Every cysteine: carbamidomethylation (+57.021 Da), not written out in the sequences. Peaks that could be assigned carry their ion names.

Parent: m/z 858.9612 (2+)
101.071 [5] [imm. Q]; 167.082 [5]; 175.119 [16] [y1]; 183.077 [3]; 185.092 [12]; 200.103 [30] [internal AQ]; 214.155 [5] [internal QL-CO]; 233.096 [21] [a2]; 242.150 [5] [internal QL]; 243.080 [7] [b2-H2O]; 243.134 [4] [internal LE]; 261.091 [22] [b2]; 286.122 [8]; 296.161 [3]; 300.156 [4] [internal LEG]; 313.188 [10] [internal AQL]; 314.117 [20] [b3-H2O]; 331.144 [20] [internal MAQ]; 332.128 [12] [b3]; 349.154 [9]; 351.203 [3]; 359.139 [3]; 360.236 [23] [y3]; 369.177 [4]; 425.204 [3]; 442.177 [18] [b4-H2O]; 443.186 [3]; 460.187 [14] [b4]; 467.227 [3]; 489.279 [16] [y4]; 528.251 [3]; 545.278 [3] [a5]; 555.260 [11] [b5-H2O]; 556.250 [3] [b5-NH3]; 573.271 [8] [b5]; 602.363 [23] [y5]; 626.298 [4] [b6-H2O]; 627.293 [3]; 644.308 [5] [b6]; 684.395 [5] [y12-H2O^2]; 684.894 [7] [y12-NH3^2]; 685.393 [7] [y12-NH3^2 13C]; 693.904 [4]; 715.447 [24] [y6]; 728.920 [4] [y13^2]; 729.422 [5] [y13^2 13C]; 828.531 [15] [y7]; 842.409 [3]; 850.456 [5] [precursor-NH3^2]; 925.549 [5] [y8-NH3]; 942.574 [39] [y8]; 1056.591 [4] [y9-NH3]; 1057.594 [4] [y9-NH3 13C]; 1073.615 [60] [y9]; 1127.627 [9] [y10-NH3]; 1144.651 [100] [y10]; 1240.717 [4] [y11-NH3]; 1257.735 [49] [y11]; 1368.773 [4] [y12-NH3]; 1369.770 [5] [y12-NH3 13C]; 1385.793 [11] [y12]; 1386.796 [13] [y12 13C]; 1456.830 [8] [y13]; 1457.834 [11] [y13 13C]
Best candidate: EMAQLAMNLLLEGKR, firm
PTMs: none
Calculated monoisotopic mass: 1715.9062 Da
Mass error: +0.9 ppm
Bond coverage: 12 of 14
Residues the ladder does not order: E1-M2, G13-K14

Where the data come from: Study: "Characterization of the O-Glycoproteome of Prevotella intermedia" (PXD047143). This sample is of Prevotella intermedia ATCC 25611 = DSM 20706 origin. Experimental condition: strain: ATCC 25611. Proteolysis was carried out with trypsin. Instrument for these spectra: Orbitrap Fusion Lumos.